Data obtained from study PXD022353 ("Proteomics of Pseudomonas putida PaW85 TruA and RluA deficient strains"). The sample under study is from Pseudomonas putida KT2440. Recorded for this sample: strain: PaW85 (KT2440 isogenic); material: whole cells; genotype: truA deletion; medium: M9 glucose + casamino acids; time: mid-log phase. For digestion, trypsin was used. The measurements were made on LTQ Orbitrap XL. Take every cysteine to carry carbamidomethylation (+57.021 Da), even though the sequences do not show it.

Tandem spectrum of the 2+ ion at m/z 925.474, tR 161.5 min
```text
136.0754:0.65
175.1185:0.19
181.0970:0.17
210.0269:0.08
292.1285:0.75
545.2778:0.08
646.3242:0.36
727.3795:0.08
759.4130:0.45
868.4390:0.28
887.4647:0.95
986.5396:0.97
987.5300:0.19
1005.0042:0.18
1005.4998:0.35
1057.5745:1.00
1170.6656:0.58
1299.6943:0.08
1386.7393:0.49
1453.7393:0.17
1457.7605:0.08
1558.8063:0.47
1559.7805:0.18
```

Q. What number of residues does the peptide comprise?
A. A total of 18 residues.

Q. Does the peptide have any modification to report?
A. The answer is no.

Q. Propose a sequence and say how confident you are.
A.
1. YQTASELAVQLTNAGAGR | almost certain

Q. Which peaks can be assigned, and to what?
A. Y immonium (136.0754), y1 (175.1185), b2 (292.1285), y6 (545.2778), y7 (646.3242), y8 (759.4130), y9 (887.4647), y10 (986.5396), y11 (1057.5745), y12 (1170.6656), y13 (1299.6943), y14 (1386.7393), y15 (1457.7605), y16 (1558.8063)

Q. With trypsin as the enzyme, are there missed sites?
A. No, none.

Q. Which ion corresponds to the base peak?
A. m/z 1057.5745 is y11: the last 11 residues (AVQLTNAGAGR), charge 1+.